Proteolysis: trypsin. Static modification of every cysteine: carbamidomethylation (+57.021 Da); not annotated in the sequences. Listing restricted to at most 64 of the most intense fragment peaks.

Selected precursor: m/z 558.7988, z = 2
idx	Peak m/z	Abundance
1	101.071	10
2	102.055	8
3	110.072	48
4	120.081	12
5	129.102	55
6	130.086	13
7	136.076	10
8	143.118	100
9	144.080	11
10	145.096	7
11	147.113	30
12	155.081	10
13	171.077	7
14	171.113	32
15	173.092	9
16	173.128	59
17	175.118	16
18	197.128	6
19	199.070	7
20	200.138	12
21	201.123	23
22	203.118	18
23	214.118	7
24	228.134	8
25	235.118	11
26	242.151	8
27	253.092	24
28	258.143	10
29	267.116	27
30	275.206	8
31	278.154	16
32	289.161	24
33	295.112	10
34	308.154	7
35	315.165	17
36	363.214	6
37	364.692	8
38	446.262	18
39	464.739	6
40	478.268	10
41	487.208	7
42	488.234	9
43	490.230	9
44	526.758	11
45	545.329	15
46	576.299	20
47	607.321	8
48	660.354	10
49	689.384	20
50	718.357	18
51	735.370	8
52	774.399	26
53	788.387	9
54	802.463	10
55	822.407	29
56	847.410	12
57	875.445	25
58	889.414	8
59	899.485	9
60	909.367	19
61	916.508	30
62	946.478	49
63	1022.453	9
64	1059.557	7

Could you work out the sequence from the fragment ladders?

Converting the precursor at m/z 558.7988 (2+) to neutral mass gives 1115.583 Da.

y series, read from the C-terminus, starting from water plus a proton (19.018):
y1 147.113: +128.095 = K
y? 446.262: +299.149 = maybe L/I + W; order not shown
y? 545.329: +99.067 = V
y? 660.354: +115.025 = D
y? 774.399: +114.045 = N
y? 875.445: +101.046 = T
y? 946.478: +71.033 = A
y? 1059.557: +113.079 = L/I
Step from the last y ion to MH+: 57.03 = G

The b ladder begins at 1.007 (a proton) and is read from the N-terminus:
b2 171.113: +170.106 = maybe A + V, or G + L/I; order not shown
b3 242.151: +71.038 = A

Result: GLATNDV{299.149}K, incomplete where a mass is shown. L stands for leucine or isoleucine, which have the same mass.

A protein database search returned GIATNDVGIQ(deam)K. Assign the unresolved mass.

GIQ(deam) weighs 299.148, for the gap of 299.149.
Whole peptide: calculated 1115.582 Da, measured 1115.583.

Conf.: 0.95
Labelled peaks: 147.113 y1 | 446.262 y4 | 545.329 y5 | 660.354 y6 | 774.399 y7 | 875.445 y8 | 946.478 y9 | 1059.557 y10 | 171.113 b2 | 242.151 b3 | 129.102 y1-H2O | 130.086 y1-NH3 | 258.143 y2-H2O | 464.739 y9-H2O(2+) | 143.118 a2